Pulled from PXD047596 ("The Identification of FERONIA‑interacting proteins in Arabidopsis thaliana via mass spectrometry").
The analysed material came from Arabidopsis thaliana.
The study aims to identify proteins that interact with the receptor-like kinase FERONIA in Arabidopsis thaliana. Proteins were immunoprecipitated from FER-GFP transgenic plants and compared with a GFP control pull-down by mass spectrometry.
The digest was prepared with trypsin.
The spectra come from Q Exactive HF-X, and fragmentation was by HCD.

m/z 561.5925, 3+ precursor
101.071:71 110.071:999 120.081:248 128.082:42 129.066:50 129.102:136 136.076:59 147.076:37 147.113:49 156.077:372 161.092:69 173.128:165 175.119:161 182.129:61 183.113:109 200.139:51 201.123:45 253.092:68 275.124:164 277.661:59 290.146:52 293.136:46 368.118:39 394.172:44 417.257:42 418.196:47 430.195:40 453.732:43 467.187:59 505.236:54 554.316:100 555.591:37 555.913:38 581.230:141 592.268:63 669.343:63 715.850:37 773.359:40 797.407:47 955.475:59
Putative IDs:
* HN(+0.98)DVNFGTQDHNRK [secure]
Mods: deamidation on N2
Mass error: -0.0 ppm
Share of listed intensity explained: 57%
Cleavages seen: 11 of 13
Observed mass: 1681.756 Da
Residues whose order the peaks leave open: G7-T8, N12-R13
Assigned peaks:
101.071,Imm-Q
110.071,Imm-H
120.081,Imm-F
129.102,y1-H2O
147.113,y1
253.092,b2
277.661,y4²⁺
368.118,b3
417.257,y3
467.187,b4
554.316,y4
555.591,precursor-H2O³⁺
555.913,precursor-NH3³⁺
581.230,b5
669.343,y5
715.850,y12²⁺
773.359,y13²⁺
797.407,y6
955.475,y8